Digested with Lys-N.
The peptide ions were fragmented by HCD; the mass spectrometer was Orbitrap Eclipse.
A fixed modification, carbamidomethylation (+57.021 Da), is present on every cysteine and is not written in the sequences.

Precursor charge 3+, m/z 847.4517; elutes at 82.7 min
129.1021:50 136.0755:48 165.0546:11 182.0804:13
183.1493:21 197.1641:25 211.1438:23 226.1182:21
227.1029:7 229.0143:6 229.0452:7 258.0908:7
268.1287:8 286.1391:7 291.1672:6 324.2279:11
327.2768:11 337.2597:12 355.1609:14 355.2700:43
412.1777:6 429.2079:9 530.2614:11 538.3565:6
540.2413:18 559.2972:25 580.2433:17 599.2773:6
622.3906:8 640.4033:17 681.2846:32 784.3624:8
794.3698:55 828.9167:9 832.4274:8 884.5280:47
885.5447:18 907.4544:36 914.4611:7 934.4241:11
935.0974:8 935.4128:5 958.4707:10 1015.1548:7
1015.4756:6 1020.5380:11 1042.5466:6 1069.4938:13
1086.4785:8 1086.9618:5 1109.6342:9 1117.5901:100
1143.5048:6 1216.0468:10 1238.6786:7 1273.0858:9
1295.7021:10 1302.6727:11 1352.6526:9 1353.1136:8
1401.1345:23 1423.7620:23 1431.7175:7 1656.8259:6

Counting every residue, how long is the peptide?
The peptide has 23 residues.

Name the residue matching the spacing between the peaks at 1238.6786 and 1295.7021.
Spacing 57.0235 -> glycine (G), residue mass 57.0215.

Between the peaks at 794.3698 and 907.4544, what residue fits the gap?
The spacing comes out at 113.0846. That corresponds to leucine or isoleucine (L/I), residue mass 113.0841.

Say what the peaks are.
y3 +SKG at 291.17; y5 +CE at 580.24; y6 +T at 681.28; y7 +L at 794.37; y8 +I at 907.45; y9 +L at 1020.54; y10 +P at 1117.59; y10 2+ at 559.30; y12 +GQ at 1302.67; y13 +E at 1431.72; y15 +PQ at 1656.83; y15 2+ at 828.92; b3 +KII at 355.27; b6 +PST at 640.40; b8 +PF at 884.53; b10 +PQ at 1109.63; b11 +E at 1238.68; b12 +G at 1295.70; b13 +Q at 1423.76; b3-H2O at 337.26; b6-H2O at 622.39; a3 at 327.28; int IP-CO at 183.15; int IP at 211.14; int PQ at 226.12; int PST-H2O at 268.13; int PST at 286.14; int IIP at 324.23; int PQE at 355.16; int PSTPF at 530.26; int PLILT at 538.36; int PQEGQ at 540.24

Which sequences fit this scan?
KIIPSTPFPQEGQPLILTCESKG
Reliability: confident

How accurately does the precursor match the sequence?
The expected m/z is 847.4525, making the error -0.9 ppm.